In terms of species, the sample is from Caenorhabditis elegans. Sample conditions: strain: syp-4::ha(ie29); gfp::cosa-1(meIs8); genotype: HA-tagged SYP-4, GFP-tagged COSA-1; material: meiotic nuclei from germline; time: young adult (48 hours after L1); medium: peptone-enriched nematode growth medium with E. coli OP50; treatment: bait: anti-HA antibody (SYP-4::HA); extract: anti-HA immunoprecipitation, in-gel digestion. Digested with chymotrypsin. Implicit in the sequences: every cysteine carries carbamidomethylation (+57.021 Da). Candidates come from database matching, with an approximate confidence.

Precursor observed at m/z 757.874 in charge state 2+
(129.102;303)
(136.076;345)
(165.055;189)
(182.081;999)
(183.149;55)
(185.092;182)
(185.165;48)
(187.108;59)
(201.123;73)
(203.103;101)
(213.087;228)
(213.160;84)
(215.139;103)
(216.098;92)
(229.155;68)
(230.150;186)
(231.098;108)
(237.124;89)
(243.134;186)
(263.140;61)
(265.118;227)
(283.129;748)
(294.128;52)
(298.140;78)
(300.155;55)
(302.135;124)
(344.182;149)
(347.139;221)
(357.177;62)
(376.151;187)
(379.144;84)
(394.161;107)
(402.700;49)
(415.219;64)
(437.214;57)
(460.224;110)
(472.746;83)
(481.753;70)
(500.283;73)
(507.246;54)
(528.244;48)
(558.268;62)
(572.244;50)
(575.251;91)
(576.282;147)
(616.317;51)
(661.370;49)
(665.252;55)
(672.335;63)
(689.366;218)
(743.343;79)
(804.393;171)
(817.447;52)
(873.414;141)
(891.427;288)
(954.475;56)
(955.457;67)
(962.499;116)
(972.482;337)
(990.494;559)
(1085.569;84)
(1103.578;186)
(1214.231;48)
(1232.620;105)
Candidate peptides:
- TKTNMIDSVIETY, near certain
Molecular formula: C65H107N15O24S | Monoisotopic mass: 1513.7334 Da | Matched intensity: 75% | Cleavages seen: 9 of 12 | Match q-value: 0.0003 | Organism: Caenorhabditis elegans | Neutral mass: 1513.733 Da
Explained peaks:
(129.102;303) [unknown]
(136.076;345) [imm(Y)]
(165.055;189) [unknown]
(182.081;999) [y1+]
(183.149;55) [unknown]
(185.092;182) [unknown]
(185.165;48) [int. VI-CO]
(187.108;59) [int. SV]
(201.123;73) [unknown]
(203.103;101) [int. ET-CO]
(213.087;228) [int. ET-H2O]
(213.160;84) [int. VI]
(215.139;103) [int. IE-CO]
(216.098;92) [int. TN]
(229.155;68) [unknown]
(230.150;186) [b2+]
(231.098;108) [int. ET]
(237.124;89) [unknown]
(243.134;186) [int. IE]
(263.140;61) [unknown]
(265.118;227) [y2-H2O+]
(283.129;748) [y2+]
(294.128;52) [unknown]
(298.140;78) [unknown]
(300.155;55) [unknown]
(302.135;124) [int. DSV]
(344.182;149) [int. IET]
(347.139;221) [int. TNM]
(357.177;62) [unknown]
(376.151;187) [unknown]
(379.144;84) [unknown]
(394.161;107) [y3-H2O+]
(402.700;49) [b7++]
(415.219;64) [int. IDSV]
(437.214;57) [b8-H2O++]
(460.224;110) [int. TNMI]
(472.746;83) [unknown]
(481.753;70) [unknown]
(500.283;73) [unknown]
(507.246;54) [y4-H2O+]
(528.244;48) [unknown]
(558.268;62) [b5-H2O+]
(572.244;50) [unknown]
(575.251;91) [unknown]
(576.282;147) [b5+]
(616.317;51) [unknown]
(661.370;49) [a6+]
(665.252;55) [unknown]
(672.335;63) [b6-NH3+]
(689.366;218) [b6+]
(743.343;79) [unknown]
(804.393;171) [b7+]
(817.447;52) [unknown]
(873.414;141) [b8-H2O+]
(891.427;288) [b8+]
(954.475;56) [unknown]
(955.457;67) [unknown]
(962.499;116) [a9+]
(972.482;337) [b9-H2O+]
(990.494;559) [b9+]
(1085.569;84) [b10-H2O+]
(1103.578;186) [b10+]
(1214.231;48) [unknown]
(1232.620;105) [b11+]